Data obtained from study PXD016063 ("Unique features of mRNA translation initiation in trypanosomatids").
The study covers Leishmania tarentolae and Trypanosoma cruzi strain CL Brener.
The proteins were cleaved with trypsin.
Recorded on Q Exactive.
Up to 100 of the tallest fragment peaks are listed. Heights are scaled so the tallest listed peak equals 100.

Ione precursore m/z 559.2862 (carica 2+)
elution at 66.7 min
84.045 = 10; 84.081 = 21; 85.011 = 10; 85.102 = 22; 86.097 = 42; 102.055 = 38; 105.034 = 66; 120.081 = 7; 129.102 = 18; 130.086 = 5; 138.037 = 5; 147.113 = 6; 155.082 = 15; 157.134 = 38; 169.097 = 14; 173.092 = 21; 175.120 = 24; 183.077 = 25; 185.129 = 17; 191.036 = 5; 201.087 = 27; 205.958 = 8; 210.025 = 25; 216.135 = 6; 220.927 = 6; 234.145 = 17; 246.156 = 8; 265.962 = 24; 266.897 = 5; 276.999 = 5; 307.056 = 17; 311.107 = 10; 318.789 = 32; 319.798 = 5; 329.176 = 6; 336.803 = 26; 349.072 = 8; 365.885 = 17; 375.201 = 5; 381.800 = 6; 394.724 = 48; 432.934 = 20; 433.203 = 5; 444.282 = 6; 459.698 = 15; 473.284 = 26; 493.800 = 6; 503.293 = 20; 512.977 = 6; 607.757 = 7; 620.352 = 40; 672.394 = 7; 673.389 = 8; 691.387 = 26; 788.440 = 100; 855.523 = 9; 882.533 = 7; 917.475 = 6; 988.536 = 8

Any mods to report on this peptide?
Negative.

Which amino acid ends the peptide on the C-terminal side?
Arginine (R)

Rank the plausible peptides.
EAEPAFQVAR 0.99

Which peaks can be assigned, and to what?
y7+ 788.440, y7++ 394.724, y5+ 620.352, a1+ 102.055, b2+ 201.087, y6+ 691.387, y4+ 473.284, b2-H2O+ 183.077, y1+ 175.120, a2+ 173.092, Imm-E-H2O 84.045, y2+ 246.156, Imm-F 120.081, y8+ 917.475, int. FQV 375.201

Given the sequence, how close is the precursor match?
The expected m/z is 559.2855, making the error +1.3 ppm.